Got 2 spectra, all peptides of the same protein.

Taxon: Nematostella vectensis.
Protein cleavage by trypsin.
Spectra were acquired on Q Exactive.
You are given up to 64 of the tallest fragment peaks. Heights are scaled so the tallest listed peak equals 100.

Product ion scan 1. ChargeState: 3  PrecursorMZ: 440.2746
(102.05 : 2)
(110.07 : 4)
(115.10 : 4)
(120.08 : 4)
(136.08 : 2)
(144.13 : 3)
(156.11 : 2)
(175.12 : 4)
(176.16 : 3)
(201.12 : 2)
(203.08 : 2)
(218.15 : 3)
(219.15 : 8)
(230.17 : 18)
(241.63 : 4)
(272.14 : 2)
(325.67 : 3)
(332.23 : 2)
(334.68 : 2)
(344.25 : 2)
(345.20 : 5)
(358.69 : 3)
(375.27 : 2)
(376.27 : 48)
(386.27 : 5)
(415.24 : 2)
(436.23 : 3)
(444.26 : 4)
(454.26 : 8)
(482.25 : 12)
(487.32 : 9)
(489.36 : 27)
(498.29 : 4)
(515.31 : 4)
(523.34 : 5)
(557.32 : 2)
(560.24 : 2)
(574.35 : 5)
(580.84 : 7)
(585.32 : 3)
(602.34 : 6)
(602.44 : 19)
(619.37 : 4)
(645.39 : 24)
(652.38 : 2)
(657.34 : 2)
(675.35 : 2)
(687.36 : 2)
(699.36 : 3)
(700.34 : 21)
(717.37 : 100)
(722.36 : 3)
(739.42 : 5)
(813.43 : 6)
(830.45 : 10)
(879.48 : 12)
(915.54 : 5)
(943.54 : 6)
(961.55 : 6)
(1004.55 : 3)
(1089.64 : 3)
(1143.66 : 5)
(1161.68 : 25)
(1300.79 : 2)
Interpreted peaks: 376.27 [y1 +K[TMT6plex]]; 489.36 [y2 +I]; 602.44 [y3 +I]; 386.27 [b1 +[TMT6plex]-R]; 515.31 [b2 +E]; 602.34 [b3 +S]; 717.37 [b4 +D]; 830.45 [b5 +I]; 943.54 [b6 +I]; 498.29 [b2-NH3]; 585.32 [b3-NH3]; 699.36 [b4-H2O]; 700.34 [b4-NH3]; 813.43 [b5-NH3]; 487.32 [a2]; 574.35 [a3]; 915.54 [a6]; 102.05 [imm(E)]; 230.17 [tag ion]
Assignment: [TMT6plex]-RESDIIK[TMT6plex] (secure)

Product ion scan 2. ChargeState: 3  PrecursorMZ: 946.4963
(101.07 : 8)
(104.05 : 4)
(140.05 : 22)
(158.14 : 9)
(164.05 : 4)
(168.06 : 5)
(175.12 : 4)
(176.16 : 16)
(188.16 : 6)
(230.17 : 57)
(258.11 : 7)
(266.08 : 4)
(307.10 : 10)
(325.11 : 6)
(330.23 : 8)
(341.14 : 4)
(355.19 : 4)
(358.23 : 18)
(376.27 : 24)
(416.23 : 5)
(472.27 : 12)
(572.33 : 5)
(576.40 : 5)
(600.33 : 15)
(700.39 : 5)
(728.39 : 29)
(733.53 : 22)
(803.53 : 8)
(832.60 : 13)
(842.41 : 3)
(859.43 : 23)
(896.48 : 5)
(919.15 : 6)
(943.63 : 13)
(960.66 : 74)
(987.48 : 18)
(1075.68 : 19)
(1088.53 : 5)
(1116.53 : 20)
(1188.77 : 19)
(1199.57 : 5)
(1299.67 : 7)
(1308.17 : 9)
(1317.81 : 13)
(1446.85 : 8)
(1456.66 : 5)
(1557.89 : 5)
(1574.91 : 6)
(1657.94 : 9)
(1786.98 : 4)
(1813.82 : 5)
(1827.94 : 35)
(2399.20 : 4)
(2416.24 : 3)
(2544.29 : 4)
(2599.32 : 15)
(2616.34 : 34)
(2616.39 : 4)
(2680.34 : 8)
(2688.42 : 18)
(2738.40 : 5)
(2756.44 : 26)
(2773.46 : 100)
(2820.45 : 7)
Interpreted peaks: 376.27 [y1 +K[TMT6plex]]; 733.53 [y2 +K[TMT6plex]]; 832.60 [y3 +V]; 960.66 [y4 +Q]; 1075.68 [y5 +D]; 1188.77 [y6 +L]; 1317.81 [y7 +E]; 1446.85 [y8 +E]; 1574.91 [y9 +Q]; 358.23 [b1 +[TMT6plex]-Q]; 472.27 [b2 +N]; 600.33 [b3 +Q]; 728.39 [b4 +Q]; 859.43 [b5 +M]; 987.48 [b6 +Q]; 1116.53 [b7 +E]; 943.63 [y4-NH3]; 1557.89 [y9-NH3]; 1657.94 [y10-CH4SO]; 1786.98 [y11-CH4SO]; 2416.24 [y16-CH4SO]; 842.41 [b5-NH3]; 1199.57 [b8-CH4SO]; 1456.66 [b10-CH4SO]; 1813.82 [b13-CH4SO]; 330.23 [a1]; 572.33 [a3]; 700.39 [a4]; 1088.53 [a7]; 258.11 [internal QE]; 101.07 [imm(Q)]; 104.05 [imm(M)]; 230.17 [tag ion]
Assignment: [TMT6plex]-QNQQMQEM[Oxidation]QEELDQVK[TMT6plex]K[TMT6plex] (secure)

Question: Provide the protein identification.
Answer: Myosin motor domain-containing protein (NEMVEDRAFT_v1g60683, A7RUF8).

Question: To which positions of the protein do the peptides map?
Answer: RESDIIK (449-455), QNQQMQEMQEELDQVKK (478-494).

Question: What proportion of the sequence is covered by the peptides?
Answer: The protein has 513 residues and they cover 24 of them (5%).